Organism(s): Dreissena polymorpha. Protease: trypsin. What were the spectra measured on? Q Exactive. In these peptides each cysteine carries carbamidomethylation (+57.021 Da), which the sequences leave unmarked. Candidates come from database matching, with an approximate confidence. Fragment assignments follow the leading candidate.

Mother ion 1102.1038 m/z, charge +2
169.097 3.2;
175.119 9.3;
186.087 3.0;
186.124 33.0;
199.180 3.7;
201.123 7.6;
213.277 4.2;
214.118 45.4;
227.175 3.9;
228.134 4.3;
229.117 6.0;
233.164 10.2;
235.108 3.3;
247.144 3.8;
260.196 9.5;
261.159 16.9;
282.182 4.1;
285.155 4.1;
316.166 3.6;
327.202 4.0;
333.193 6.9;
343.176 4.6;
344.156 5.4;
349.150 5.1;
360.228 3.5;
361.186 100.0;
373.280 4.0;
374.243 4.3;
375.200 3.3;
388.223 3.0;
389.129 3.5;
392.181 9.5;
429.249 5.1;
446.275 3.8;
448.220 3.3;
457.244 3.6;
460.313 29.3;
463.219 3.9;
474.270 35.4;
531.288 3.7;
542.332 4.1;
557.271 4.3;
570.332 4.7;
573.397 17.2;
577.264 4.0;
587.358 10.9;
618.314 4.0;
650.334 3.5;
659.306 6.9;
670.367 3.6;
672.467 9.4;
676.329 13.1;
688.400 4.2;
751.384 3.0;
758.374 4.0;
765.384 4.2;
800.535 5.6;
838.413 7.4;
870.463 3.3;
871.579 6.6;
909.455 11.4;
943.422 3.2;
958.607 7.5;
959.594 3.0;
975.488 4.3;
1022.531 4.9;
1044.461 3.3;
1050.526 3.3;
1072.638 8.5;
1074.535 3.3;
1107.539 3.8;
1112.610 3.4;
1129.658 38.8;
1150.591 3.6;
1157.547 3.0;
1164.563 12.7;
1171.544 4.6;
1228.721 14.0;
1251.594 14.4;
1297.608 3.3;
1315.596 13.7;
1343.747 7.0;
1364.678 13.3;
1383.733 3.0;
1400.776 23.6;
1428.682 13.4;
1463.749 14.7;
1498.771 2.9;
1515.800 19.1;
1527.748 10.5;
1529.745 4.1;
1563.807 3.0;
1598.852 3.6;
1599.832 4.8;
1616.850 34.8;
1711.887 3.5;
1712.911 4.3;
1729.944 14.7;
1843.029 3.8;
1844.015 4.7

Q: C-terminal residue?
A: Lysine, symbol K.

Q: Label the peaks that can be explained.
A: {"y2 +IK": 260.196, "y3 +L": 373.280, "y4 +S": 460.313, "y5 +I": 573.397, "y6 +V": 672.467, "y7 +Q": 800.535, "y9 +SA": 958.607, "y10 +N": 1072.638, "y11 +G": 1129.658, "y12 +V": 1228.721, "y13 +D": 1343.747, "y14 +G": 1400.776, "y15 +D": 1515.800, "y16 +T": 1616.850, "y17 +L": 1729.944, "y18 +L": 1843.029, "b2 +NV": 214.118, "b3 +F": 361.186, "b4 +L": 474.270, "b5 +L": 587.358, "b6 +T": 688.400, "b9 +DGD": 975.488, "b10 +V": 1074.535, "y14-NH3": 1383.733, "y15-NH3": 1498.771, "y16-H2O": 1598.852, "y16-NH3": 1599.832, "y17-NH3": 1712.911, "b3-H2O": 343.176, "b3-NH3": 344.156, "b4-NH3": 457.244, "b5-NH3": 570.332, "a2": 186.124, "a3": 333.193, "a4": 446.275, "internal-LL-CO": 199.180, "internal-IS": 201.123, "internal-LL": 227.175, "internal-QV": 228.134, "internal-FL-CO": 233.164, "internal-VF": 247.144, "internal-FL": 261.159, "internal-VFL": 360.228, "internal-FLL": 374.243, "internal-TDGD": 389.129}

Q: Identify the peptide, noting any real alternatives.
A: NVFLLTDGDVGNSAQVISLIK
Estimated confidence: 99%
Likely interfering peptide: DLYANVVLSGGTTM[+15.9949]FSGIADR, 2+, precursor 1102.05. Ions: y1 175.119, b2 229.117, b3 392.181, b4 463.219, y5 531.288, b5 577.264, b6 676.329, y7 765.384, y11 1171.544, y13 1315.596, y14 1428.682, y15 1527.748